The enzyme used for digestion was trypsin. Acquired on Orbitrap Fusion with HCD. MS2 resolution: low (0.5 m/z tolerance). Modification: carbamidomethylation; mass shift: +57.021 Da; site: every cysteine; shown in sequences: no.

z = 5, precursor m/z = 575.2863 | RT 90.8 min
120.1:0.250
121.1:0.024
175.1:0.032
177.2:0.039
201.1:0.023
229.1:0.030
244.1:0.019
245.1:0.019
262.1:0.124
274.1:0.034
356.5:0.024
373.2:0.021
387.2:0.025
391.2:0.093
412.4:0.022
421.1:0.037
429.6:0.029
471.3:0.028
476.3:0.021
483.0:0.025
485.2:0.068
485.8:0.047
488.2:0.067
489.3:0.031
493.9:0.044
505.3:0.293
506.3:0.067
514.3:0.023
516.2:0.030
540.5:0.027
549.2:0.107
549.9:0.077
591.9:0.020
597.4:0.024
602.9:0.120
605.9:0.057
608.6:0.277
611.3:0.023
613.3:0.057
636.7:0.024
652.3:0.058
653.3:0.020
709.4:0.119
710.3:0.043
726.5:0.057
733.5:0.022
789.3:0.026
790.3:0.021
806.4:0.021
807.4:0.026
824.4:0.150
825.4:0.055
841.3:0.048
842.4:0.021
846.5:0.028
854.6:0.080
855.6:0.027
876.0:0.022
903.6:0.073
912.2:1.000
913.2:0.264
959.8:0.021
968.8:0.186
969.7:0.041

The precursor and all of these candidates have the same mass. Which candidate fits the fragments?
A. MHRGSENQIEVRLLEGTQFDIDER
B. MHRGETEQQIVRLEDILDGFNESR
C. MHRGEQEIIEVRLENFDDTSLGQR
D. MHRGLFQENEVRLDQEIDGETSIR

Select B (MHRGETEQQIVRLEDILDGFNESR). For the b and y ions, the match counts are 3 for A, 23 for B, 4 for C and 3 for D.

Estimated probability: 99%
Fragment matches: {"y1": 175.1, "y2": 262.1, "y3": 391.2, "y4": 505.3, "y5": 652.3, "y6": 709.4, "y7": 824.4, "b5": 611.3, "b7": 841.3, "b12++": 733.5, "b14++": 854.6, "b15++": 912.2, "b15+++": 608.6, "b16++": 968.8, "y3-H2O": 373.2, "y4-NH3": 488.2, "y7-H2O": 806.4, "y7-NH3": 807.4, "b9++ or y14-H2O+++": 549.2, "F immonium": 120.1, "y4 isotope": 506.3, "y5 isotope": 653.3, "y6 isotope": 710.3, "y7 isotope": 825.4, "b7 isotope": 842.4}